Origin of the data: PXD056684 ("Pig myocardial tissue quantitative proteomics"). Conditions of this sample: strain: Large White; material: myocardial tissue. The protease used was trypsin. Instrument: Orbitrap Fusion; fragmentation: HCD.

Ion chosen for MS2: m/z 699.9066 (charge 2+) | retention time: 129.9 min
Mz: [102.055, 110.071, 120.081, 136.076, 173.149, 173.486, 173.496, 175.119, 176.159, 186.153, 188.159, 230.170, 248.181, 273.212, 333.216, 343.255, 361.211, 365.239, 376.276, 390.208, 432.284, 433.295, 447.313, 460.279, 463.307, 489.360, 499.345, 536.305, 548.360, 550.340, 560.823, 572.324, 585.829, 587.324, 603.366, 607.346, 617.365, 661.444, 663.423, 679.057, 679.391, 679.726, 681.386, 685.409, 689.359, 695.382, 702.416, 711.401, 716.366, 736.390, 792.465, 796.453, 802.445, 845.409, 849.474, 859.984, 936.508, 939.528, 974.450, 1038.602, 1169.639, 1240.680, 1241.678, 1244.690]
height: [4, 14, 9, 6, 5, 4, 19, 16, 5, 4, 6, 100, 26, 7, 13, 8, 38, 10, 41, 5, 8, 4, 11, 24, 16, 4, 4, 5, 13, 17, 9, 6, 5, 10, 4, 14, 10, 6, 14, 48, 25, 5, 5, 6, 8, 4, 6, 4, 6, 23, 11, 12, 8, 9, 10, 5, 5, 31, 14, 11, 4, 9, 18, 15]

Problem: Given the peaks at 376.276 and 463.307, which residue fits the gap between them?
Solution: Gap of 87.031 observed, consistent with residue mass 87.032 for serine (S).

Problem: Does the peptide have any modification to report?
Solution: Yes, this peptide has a TMT 6/10/11-plex tag on the N-terminus and a TMT 6/10/11-plex tag on K8.

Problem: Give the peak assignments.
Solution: y1 = 376.276, y2 = 463.307, y3 = 550.340, y4 = 663.423, y5 = 792.465, y6 = 939.528, y7 = 1038.602, b1 = 361.211, b2 = 460.279, b3 = 607.346, b4 = 736.390, b5 = 849.474, b6 = 936.508, a1 = 333.216, a2 = 432.284, immonium E = 102.055, immonium F = 120.081, cleaved tag = 230.170

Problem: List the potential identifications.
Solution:
* [+229.1629]-MVFELSSK[+229.1629] (0.99)
Looks chimeric with: [+229.1629]-LEDEEEM[+15.9949]NAELTAK[+229.1629]/3 at m/z 699.35, with y2 = 447.313, y3 = 548.360, b3 = 587.324, y4 = 661.444, b4 = 716.366, b5 = 845.409, b6 = 974.450